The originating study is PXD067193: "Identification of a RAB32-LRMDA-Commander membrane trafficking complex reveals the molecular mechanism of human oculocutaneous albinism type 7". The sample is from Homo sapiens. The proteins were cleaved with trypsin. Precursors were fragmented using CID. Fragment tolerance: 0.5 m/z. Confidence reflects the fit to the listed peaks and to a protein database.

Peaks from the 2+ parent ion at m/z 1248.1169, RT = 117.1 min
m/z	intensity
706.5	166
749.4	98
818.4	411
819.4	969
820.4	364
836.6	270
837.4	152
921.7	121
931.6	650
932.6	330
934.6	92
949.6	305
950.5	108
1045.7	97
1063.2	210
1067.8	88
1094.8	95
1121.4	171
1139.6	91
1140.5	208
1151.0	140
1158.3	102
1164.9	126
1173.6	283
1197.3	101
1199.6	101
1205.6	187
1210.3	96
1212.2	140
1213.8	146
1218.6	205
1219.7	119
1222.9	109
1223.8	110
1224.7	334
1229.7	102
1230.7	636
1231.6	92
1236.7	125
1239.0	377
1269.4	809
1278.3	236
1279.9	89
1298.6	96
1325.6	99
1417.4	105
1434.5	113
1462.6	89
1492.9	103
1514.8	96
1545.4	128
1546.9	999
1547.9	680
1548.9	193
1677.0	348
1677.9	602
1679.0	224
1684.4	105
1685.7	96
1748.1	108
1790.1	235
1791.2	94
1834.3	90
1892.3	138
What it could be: {"[+229.1629]-EVFGSSLPSNWQDISLEDSR": "fairly confident, 90%"}
PTMs: a TMT 6/10/11-plex tag on the N-terminus; Chemical formula: C106[13C]4H168N27[15N]O38; Precursor mass error: +0.5 ppm; Intensity explained: 49%; From protein: Large ribosomal subunit protein mL50 (MRPL50, Q8N5N7); Species: Homo sapiens; Neutral mass: 2494.219 Da
Peak annotations: 706.5 is y6, 749.4 is b5, 819.4 is y7, 820.4 is y7 isotope, 836.6 is b6, 921.7 is a7, 931.6 is b7-H2O, 932.6 is b7-H2O isotope, 934.6 is y8, 949.6 is b7, 950.5 is b7 isotope, 1045.7 is y9-NH3, 1229.7 is b10-H2O, 1230.7 is b10-NH3 or y10-H2O, 1239.0 is prec-H2O²⁺, 1546.9 is y13, 1547.9 is y13 isotope, 1677.0 is b13, 1790.1 is b14, 1791.2 is b14 isotope